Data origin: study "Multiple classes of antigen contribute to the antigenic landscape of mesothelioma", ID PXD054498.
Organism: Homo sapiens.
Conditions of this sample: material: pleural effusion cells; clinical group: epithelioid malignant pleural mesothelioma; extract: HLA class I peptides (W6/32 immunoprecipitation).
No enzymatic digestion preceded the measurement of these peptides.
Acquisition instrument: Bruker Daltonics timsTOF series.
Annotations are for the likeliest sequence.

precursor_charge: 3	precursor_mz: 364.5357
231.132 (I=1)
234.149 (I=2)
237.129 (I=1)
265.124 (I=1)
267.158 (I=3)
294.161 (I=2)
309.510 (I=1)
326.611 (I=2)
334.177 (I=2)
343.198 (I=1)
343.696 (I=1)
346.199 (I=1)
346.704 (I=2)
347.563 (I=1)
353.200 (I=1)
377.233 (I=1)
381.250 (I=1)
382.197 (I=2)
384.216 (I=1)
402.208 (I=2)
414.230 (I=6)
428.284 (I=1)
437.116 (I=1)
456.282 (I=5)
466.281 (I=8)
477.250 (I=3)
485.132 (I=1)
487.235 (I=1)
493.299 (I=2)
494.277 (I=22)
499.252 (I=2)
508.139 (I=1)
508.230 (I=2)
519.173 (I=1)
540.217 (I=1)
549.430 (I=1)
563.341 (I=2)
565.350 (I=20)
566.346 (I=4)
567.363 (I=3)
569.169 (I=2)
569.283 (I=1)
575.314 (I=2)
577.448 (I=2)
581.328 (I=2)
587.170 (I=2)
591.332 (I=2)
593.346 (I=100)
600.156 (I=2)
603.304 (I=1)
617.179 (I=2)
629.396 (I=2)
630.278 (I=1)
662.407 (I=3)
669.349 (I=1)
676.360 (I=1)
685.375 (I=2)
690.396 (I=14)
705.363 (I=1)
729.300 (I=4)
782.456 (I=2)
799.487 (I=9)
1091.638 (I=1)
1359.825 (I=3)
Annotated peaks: y(3) +HVF at 402.208; b(2) +HR at 294.161; b(4) +SI at 494.277; b(5) +V at 593.346; b(6) +P at 690.396; b(7)++ +H at 414.230; b(4)-NH3 at 477.250; a(3) at 353.200; a(4) at 466.281; a(5) at 565.350; a(6) at 662.407; int(HV) at 237.129; int(RSIV) at 456.282; a(5) isotope at 566.346
Proposed sequence: HRSIVPHVF (probable)
Explained intensity: 68% | Protein match: Ubiquitin carboxyl-terminal hydrolase 11 (USP11, P51784) | Species: Homo sapiens | Neutral mass: 1090.585 Da | Residues the ladder does not order: H1-R2, S3-I4, V8-F9